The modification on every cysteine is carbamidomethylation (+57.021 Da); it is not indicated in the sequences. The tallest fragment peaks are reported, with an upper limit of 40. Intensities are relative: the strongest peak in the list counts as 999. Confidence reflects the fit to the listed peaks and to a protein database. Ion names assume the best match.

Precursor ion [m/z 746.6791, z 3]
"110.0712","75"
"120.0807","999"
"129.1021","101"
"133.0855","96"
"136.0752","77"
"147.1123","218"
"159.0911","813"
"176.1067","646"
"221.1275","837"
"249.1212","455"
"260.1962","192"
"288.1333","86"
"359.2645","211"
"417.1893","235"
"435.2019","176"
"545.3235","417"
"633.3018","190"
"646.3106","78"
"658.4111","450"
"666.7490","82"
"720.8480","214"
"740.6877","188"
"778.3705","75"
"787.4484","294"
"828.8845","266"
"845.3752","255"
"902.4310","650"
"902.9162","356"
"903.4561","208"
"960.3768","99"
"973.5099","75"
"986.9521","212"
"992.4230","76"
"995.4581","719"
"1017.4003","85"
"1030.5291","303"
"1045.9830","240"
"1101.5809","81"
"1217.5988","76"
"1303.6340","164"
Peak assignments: 120.0807 imm. F; 221.1275 a2; 159.0911 imm. W; 995.4581 y18++; 902.4310 y17++; 249.1212 b2; 658.4111 y6; 545.3235 y5; 1030.5291 y10; 787.4484 y7; 828.8845 y16++; 1045.9830 y19++; 417.1893 b3-H2O; 147.1123 y1; 720.8480 y14++; 986.9521 y18-NH3++; 359.2645 y3; 260.1962 y2; 435.2019 b3; 1303.6340 y13; 129.1021 y1-H2O; 288.1333 int TW; 1101.5809 y11; 778.3705 y15++; 973.5099 y9; 110.0712 imm. H
Shortlist:
- FTWFTDHSDAGADELGEVIK: 0.99
Theoretical neutral mass: 2237.0277 Da
Neutral mass: 2237.015 Da
Residues the ladder does not order: S8-D9, A12-D13, G16-E17

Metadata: Sampled organism(s): Homo sapiens. For these spectra the fragmentation method was HCD.